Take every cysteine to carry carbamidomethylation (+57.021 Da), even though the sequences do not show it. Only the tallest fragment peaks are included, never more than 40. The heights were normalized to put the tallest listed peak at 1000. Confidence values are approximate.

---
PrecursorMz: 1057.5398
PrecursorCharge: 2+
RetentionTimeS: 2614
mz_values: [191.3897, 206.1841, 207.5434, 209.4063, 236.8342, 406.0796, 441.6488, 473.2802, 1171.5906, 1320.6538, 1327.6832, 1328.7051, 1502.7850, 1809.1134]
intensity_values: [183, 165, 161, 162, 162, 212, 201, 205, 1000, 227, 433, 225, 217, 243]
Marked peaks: y14 (1327.6832), b12 (1171.5906)
Ranking: {"VMDLAASVGVPMIGLNDGAGAR": 0.60}
Precursor neutral mass: 2113.065 Da

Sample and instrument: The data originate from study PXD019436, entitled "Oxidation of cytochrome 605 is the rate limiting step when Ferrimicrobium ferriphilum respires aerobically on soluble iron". Source organism: Ferrimicrobium acidiphilum DSM 19497. Recorded for this sample: strain: DSM 19497; material: cells. Digestion was done with trypsin. How were the spectra acquired? On Orbitrap Fusion, using HCD.